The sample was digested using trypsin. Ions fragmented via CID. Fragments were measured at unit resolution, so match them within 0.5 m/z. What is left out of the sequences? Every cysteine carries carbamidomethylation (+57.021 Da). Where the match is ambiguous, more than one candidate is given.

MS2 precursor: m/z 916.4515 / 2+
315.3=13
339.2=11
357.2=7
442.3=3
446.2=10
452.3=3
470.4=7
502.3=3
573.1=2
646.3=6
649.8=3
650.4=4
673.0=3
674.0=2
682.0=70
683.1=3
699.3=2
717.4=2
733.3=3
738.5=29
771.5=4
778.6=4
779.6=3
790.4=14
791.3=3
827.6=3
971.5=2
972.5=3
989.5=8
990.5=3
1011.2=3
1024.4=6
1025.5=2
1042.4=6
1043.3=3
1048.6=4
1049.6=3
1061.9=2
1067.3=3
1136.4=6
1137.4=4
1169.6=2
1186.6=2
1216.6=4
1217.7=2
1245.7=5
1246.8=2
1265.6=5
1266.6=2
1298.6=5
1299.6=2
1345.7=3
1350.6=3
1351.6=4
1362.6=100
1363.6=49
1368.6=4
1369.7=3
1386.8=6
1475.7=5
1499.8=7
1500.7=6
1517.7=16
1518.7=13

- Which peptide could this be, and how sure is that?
  1) EINLPEM(ox)QAGSSIMPAK (prob. 99%)

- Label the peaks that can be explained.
  315.3 = y3; 339.2 = b3-18; 357.2 = b3; 442.3 = a4; 446.2 = y4; 452.3 = b4-18; 470.4 = b4; 646.3 = y6; 682.0 = y13(2+); 733.3 = y7; 738.5 = y14(2+); 790.4 = y8; 791.3 = y8 isotope; 972.5 = y10-17; 989.5 = y10; 990.5 = y10 isotope; 1042.4 = b9; 1043.3 = b9 isotope; 1169.6 = b11-17; 1186.6 = b11; 1265.6 = y12; 1266.6 = y12 isotope; 1345.7 = y13-17; 1362.6 = y13; 1363.6 = y13 isotope; 1368.6 = b13-18; 1386.8 = b13; 1475.7 = y14; 1499.8 = b14-18; 1517.7 = b14; 1518.7 = b14 isotope

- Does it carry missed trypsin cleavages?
  None were missed.